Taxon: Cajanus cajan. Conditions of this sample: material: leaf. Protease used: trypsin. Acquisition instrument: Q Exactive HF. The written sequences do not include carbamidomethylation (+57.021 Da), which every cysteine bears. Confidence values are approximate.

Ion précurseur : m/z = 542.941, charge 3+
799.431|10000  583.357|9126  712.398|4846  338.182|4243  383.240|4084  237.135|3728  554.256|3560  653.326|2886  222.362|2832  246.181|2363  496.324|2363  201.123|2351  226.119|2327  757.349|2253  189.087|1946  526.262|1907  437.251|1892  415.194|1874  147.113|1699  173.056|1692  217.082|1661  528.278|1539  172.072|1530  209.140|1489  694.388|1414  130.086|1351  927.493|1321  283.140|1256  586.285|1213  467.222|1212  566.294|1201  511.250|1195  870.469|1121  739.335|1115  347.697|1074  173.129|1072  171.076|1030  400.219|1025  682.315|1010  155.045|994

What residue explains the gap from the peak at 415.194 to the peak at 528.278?
Between the peaks lies a gap of 113.084, matching leucine or isoleucine (L/I), for which the residue mass is 113.084.

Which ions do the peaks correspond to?
| m/z | ion |
|---|---|
| 147.11 | y1 |
| 246.18 | y2 |
| 383.24 | y3 |
| 496.32 | y4 |
| 583.36 | y5 |
| 712.40 | y6 |
| 799.43 | y7 |
| 400.22 | y7^2 |
| 870.47 | y8 |
| 927.49 | y9 |
| 172.07 | b2 |
| 415.19 | b4 |
| 528.28 | b5 |
| 757.35 | b8 |
| 130.09 | y1-NH3 |
| 694.39 | y6-H2O |
| 347.70 | y6-H2O^2 |
| 155.05 | b2-NH3 |
| 283.14 | b3-NH3 |
| 511.25 | b5-NH3 |
| 682.32 | b7-H2O |
| 739.34 | b8-H2O |
| 173.06 | internal GD |
| 173.13 | internal SL-CO |
| 189.09 | internal SE-CO |
| 201.12 | internal SL |
| 209.14 | internal HV-CO |
| 217.08 | internal SE |
| 237.14 | internal HV |
| 338.18 | internal SLH |
| 437.25 | internal SLHV |
| 467.22 | internal ESLH |

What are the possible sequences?
GNKDLGDGASESLHVK
Match probability: 99%
Other possibilities: -

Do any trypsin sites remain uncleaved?
Yes, 1: after K3.